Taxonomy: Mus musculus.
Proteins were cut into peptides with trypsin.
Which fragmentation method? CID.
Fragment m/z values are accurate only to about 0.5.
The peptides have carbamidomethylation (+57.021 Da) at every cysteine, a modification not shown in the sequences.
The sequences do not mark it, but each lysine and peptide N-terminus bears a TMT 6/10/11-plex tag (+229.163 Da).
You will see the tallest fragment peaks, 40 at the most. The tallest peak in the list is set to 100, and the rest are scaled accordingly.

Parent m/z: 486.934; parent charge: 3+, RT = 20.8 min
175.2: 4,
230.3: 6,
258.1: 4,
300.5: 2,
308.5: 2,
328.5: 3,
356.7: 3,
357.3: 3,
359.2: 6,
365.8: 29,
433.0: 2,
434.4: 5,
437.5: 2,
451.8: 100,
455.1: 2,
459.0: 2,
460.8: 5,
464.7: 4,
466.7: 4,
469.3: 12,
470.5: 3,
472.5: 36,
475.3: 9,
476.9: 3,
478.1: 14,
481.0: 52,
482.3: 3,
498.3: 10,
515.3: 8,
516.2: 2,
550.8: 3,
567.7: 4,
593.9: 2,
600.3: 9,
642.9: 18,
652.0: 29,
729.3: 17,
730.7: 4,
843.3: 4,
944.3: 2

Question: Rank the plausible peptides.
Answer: EQLENTPSRR
Match probability: 99%

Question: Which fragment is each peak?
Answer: 175.2 y1, 515.3 y4, 258.1 y4^2, 365.8 y6^2, 550.8 y9^2, 359.2 b1, 600.3 b3, 729.3 b4, 843.3 b5, 944.3 b6, 472.5 b6^2, 642.9 b9^2, 498.3 y4-17, 469.3 b2-18, 478.1 y8-18^2 or y8-17^2, 481.0 prec-18^3, 470.5 b2-18+i, 516.2 y4+i